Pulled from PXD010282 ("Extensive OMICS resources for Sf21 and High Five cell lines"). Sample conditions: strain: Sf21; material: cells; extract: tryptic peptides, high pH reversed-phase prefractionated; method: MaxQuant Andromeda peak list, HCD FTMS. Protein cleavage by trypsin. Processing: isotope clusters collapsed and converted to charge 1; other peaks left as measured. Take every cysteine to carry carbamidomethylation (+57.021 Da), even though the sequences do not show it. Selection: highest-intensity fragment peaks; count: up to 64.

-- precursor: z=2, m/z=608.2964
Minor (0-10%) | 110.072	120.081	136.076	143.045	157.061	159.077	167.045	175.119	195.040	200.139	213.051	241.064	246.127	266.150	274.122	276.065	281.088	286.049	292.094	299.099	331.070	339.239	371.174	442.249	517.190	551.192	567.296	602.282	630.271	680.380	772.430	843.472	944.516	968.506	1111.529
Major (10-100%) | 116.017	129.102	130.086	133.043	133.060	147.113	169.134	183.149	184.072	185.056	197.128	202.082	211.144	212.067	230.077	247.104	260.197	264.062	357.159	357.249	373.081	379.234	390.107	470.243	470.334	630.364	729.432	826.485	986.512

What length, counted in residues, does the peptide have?
The peptide is 10 residues long.

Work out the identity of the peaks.
147.113 = y1 | 260.197 = y2 | 357.249 = y3 | 470.334 = y4 | 630.364 = y5 | 729.432 = y6 | 826.485 = y7 | 986.512 = y8 | 230.077 = b2 | 390.107 = b3 | 129.102 = y1-H2O | 130.086 = y1-NH3 | 339.239 = y3-H2O | 212.067 = b2-H2O | 213.051 = b2-NH3 | 373.081 = b3-NH3 | 202.082 = a2 | 169.134 = internal-PV-CO | 183.149 = internal-LP-CO | 197.128 = internal-PV | 211.144 = internal-LP | 246.127 = internal-CL-CO | 274.122 = internal-CL | 276.065 = internal-DC | 357.159 = internal-CPV | 371.174 = internal-CLP | 470.243 = internal-PVCL | 517.190 = internal-CPVC | 567.296 = internal-PVCLP | 680.380 = internal-PVCLPL | 133.043 = C(cam) immonium

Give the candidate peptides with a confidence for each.
NDCPVCLPLK
Assignment confidence: 99%